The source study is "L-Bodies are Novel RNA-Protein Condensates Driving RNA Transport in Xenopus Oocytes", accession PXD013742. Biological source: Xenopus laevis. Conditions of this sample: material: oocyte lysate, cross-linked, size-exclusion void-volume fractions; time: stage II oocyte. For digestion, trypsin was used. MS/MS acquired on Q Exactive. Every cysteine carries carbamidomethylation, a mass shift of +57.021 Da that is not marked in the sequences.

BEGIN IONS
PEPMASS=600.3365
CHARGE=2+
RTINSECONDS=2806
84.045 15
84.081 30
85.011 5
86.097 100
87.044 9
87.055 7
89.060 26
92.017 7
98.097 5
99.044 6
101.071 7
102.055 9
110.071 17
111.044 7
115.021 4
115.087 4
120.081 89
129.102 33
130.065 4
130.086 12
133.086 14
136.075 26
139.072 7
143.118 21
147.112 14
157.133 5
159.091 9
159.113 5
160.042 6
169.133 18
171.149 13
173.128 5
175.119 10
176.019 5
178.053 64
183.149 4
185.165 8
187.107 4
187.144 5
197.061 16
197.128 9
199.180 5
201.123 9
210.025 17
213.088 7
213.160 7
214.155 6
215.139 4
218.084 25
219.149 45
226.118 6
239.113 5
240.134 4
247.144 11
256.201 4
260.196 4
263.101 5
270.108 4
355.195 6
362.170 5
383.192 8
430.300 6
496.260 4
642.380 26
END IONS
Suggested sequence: VFDPVPDGIIK
Estimated confidence: confident
Modified residues: none; Formula: C57H90N12O16; Error: -1.1 ppm; Cleavages seen: 6 of 10; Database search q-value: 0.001; Order taken from the database: V1-F2, P4-V5, P6-D7, G8-I9
Annotated peaks: 147.112 is y1, 260.196 is y2, 430.300 is y4, 642.380 is y6, 247.144 is b2, 362.170 is b3, 129.102 is y1-H2O, 130.086 is y1-NH3, 219.149 is a2, 270.108 is internal PDG, 383.192 is internal PDGI, 84.081 is K-NH3 immonium, 86.097 is L/I immonium, 120.081 is F immonium